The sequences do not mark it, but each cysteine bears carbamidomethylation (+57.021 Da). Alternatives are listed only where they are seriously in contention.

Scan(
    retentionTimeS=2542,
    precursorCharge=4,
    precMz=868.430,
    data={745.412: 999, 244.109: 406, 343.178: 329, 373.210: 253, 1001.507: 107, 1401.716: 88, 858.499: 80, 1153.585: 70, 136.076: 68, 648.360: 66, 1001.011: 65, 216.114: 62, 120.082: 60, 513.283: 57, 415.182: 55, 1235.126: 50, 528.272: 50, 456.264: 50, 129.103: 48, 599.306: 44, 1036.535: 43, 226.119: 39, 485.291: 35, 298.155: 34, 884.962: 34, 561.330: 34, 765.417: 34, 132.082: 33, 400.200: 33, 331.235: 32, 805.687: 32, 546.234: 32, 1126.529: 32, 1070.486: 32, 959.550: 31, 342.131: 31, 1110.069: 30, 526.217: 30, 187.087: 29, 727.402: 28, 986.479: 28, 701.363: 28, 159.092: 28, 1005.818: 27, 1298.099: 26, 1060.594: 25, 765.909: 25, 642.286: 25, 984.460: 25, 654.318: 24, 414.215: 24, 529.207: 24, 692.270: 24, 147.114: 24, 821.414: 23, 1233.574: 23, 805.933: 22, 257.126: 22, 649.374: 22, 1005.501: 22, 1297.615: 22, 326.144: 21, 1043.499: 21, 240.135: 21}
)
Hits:
- GWVLGPNNYYSFASQQQKPEDTTIPSTELAK selected as M+1 - highly likely
PTMs: none; Elemental formula: C156H233N39O51; Intensity explained: 85%; Bond coverage: 19 of 30; Protein's organism: Homo sapiens; Measured neutral mass: 3469.691 Da (M+1 peak); Residues whose order the peaks leave open: G1-W2, P6-Y9, S14-Q17, P19-D21, T27-E28, L29-A30
Ion assignments:
- 120.082: F immonium
- 129.103: y1-H2O
- 136.076: Y immonium
- 147.114: y1
- 159.092: W immonium
- 216.114: a2
- 244.109: b2
- 257.126: internal-QQ
- 331.235: y3
- 342.131: internal-PED
- 343.178: b3
- 373.210: y7²⁺
- 415.182: internal-PSTE
- 456.264: b4
- 485.291: a5
- 513.283: b5
- 528.272: internal-PSTEL
- 561.330: y5
- 599.306: internal-PSTELA
- 648.360: y6
- 701.363: y13²⁺
- 727.402: y7-H2O
- 745.412: y7
- 765.417: y14²⁺
- 858.499: y8
- 884.962: y16-NH3²⁺
- 959.550: y9
- 984.460: b9-NH3
- 986.479: y26³⁺
- 1001.011: y18²⁺
- 1001.507: y18²⁺ M+1
- 1036.535: y19²⁺
- 1060.594: y10
- 1110.069: y20²⁺
- 1153.585: y21²⁺
- 1233.574: b11-H2O
- 1235.126: y22²⁺
- 1297.615: b23-H2O²⁺
- 1298.099: b23-NH3²⁺
- 1401.716: y13

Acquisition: The biological material was derived from Homo sapiens. The digestion used trypsin. Fragmentation | HCD.